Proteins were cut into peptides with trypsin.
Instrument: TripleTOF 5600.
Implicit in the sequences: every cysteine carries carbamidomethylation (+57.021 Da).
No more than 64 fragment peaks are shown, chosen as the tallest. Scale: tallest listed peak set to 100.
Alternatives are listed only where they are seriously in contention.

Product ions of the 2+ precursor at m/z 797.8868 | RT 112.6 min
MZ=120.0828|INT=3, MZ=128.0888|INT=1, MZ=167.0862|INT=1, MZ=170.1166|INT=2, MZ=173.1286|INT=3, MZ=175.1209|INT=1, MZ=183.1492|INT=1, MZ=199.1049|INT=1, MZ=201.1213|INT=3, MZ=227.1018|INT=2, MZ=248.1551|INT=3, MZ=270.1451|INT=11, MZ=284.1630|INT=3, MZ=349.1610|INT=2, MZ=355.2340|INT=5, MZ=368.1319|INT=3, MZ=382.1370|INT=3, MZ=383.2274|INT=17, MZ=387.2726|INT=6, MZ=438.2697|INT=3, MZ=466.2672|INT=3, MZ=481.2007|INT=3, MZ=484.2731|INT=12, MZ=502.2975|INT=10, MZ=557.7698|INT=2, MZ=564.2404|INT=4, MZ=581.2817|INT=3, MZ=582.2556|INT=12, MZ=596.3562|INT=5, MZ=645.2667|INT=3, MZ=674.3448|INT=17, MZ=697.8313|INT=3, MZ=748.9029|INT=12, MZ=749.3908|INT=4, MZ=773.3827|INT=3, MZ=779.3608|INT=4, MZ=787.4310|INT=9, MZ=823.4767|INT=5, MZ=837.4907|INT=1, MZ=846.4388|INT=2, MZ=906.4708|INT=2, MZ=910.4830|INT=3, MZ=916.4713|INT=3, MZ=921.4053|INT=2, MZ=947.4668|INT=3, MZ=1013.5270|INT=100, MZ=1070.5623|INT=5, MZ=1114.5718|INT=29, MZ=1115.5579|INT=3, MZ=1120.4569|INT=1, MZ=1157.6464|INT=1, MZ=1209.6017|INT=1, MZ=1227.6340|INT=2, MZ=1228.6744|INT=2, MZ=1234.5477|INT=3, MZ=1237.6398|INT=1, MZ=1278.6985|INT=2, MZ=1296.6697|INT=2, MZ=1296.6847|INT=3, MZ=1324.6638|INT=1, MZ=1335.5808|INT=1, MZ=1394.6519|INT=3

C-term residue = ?
Arginine, R.

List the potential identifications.
#1 SIS(+79.97)ITPEIGDDIVR: secure

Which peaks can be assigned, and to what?
y1 (175.1209) | y3 (387.2726) | y4 (502.2975) | y6 (674.3448) | y7 (787.4310) | y8 (916.4713) | y9 (1013.5270) | y10 (1114.5718) | y12 (1394.6519) | y12 2+ (697.8313) | b2 (201.1213) | b4 (481.2007) | b5 (582.2556) | y12-H3PO4 (1296.6847) | b3-H3PO4 (270.1451) | b4-H3PO4 (383.2274) | b5-H3PO4 (484.2731) | b5-H2O (564.2404) | a2 (173.1286) | precursor-H3PO4 2+ (748.9029) | PE internal (227.1018) | S(+79.97)IT internal (382.1370)

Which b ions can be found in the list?
b2, b4 and b5.

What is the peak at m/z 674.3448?
The signal at m/z 674.3448 is annotated y6: the last 6 residues (GDDIVR), charge 1+.

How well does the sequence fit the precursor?
The m/z calculates to 797.8898, so the error is -3.8 ppm.

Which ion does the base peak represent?
The signal at m/z 1013.5270 corresponds to y9, namely the last 9 residues (PEIGDDIVR), charge 1+.